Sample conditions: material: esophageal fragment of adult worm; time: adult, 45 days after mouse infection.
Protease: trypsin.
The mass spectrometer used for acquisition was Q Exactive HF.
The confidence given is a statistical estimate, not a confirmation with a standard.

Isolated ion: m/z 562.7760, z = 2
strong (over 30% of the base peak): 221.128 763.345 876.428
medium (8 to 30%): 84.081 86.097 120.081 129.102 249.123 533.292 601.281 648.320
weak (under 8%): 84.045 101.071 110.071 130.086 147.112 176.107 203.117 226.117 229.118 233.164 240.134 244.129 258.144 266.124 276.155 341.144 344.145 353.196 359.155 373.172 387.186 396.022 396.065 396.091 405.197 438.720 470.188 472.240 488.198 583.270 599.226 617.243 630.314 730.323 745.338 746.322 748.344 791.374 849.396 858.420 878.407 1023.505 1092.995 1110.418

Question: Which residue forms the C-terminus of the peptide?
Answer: That is lysine (K).

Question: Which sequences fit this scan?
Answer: {"TFIDDKEEK": 0.99}

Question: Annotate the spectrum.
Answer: imm E-H2O (84.045) | imm K-NH3 (84.081) | imm L/I (86.097) | imm F (120.081) | y1-H2O (129.102) | y1-NH3 (130.086) | y1 (147.112) | a2 (221.128) | int. ID (229.118) | int. DK (244.129) | b2 (249.123) | y2-H2O (258.144) | y2 (276.155) | int. IDD (344.145) | int. DDK (359.155) | y6-H2O++ (373.172) | y3-H2O (387.186) | y3 (405.197) | y7++ (438.720) | int. IDDK (472.240) | int. DDKE (488.198) | y4 (533.292) | y5-H2O (630.314) | y5 (648.320) | y6-H2O (745.338) | y6-NH3 (746.322) | y6 (763.345) | b7 (849.396) | y7-H2O (858.420) | y7 (876.428) | y8 (1023.505)

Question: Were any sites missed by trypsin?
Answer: It contains 1, located after K6.

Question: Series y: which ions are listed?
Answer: y1, y2, y3, y4, y5, y6, y7 and y8.